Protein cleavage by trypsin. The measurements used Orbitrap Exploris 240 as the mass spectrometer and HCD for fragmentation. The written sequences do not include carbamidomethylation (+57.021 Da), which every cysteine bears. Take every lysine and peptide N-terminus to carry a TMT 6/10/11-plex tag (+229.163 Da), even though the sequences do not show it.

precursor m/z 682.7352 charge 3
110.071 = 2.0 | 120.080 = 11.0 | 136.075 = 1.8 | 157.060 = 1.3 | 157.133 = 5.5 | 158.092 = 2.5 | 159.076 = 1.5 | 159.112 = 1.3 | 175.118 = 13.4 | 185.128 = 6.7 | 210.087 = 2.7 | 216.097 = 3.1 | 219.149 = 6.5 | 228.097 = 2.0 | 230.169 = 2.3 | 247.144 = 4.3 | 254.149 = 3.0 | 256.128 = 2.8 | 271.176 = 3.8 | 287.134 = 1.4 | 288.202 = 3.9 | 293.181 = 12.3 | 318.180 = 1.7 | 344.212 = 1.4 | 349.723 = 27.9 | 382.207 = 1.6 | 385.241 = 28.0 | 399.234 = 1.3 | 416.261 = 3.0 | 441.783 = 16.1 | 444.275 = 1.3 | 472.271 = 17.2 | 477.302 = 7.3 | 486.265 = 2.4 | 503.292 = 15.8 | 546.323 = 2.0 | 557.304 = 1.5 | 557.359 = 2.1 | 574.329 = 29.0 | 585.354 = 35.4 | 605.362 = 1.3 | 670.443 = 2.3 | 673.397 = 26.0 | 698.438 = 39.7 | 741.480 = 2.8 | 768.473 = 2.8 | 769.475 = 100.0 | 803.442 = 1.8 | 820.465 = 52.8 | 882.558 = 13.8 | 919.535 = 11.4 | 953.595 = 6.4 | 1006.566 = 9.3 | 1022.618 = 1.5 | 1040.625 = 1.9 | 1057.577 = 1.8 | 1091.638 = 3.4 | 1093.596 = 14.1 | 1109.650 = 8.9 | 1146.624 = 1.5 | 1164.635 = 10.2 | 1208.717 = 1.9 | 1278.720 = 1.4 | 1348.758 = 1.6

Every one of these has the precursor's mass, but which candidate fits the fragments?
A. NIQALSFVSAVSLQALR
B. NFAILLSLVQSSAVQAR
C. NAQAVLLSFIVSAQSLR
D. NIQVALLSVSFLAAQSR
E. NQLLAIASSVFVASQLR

E, NQLLAIASSVFVASQLR.

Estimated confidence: almost certain, 99%
Ion assignments:
* 175.118 = y1+
* 288.202 = y2+
* 416.261 = y3+
* 503.292 = y4+
* 574.329 = y5+
* 673.397 = y6+
* 820.465 = y7+
* 919.535 = y8+
* 1006.566 = y9+
* 1093.596 = y10+
* 1164.635 = y11+
* 1348.758 = y13+
* 344.212 = b1+
* 472.271 = b2+
* 585.354 = b3+
* 698.438 = b4+
* 769.475 = b5+
* 882.558 = b6+
* 953.595 = b7+
* 1040.625 = b8+
* 158.092 = y1-NH3+
* 271.176 = y2-NH3+
* 399.234 = y3-NH3+
* 486.265 = y4-NH3+
* 557.304 = y5-NH3+
* 803.442 = y7-NH3+
* 1146.624 = y11-H2O+
* 1022.618 = b8-H2O+
* 1109.650 = b9-H2O+
* 1208.717 = b10-H2O+
* 444.275 = a2+
* 557.359 = a3+
* 670.443 = a4+
* 741.480 = a5+
* 157.133 = internal LA-CO
* 159.076 = internal AS
* 185.128 = internal LA
* 216.097 = internal SQ
* 219.149 = internal VF-CO
* 247.144 = internal VF
* 287.134 = internal ASQ
* 318.180 = internal FVA
* 120.080 = Imm-F
* 230.169 = whole tag